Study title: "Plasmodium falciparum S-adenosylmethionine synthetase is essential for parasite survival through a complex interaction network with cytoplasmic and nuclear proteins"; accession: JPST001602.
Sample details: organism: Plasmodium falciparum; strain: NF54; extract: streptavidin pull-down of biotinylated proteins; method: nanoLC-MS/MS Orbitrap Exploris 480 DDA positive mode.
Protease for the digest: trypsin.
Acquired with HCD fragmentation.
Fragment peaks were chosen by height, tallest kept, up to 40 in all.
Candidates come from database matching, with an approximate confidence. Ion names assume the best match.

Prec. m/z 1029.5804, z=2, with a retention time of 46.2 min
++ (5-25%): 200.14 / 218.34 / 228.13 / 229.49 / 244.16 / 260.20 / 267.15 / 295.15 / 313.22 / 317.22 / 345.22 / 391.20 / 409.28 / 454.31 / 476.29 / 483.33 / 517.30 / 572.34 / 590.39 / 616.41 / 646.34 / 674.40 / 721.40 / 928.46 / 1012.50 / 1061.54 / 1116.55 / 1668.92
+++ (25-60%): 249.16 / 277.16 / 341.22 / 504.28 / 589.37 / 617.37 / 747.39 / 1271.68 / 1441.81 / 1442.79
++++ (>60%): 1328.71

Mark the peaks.
y2 260.20 | y4 517.30 | y5 646.34 | y6 747.39 | y9 1061.54 | y11 1271.68 | y12 1328.71 | y13 1441.81 | y13^2 721.40 | y16 1668.92 | b2 277.16 | b5 504.28 | b6 617.37 | a2 249.16 | a5 476.29 | a6 589.37 | int. NI-CO 200.14 | int. NI 228.13 | int. IGGL 341.22 | int. YIGG 391.20

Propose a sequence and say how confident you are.
1. LYIGGLLGPLSNITEQELK (high, 99%)

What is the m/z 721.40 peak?
Ion: y13^2. m/z: 721.40. Corresponds to the last 13 residues (LGPLSNITEQELK), charge 2+.

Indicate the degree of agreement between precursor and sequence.
theoretical_mz=1029.5777; error=+2.6 ppm.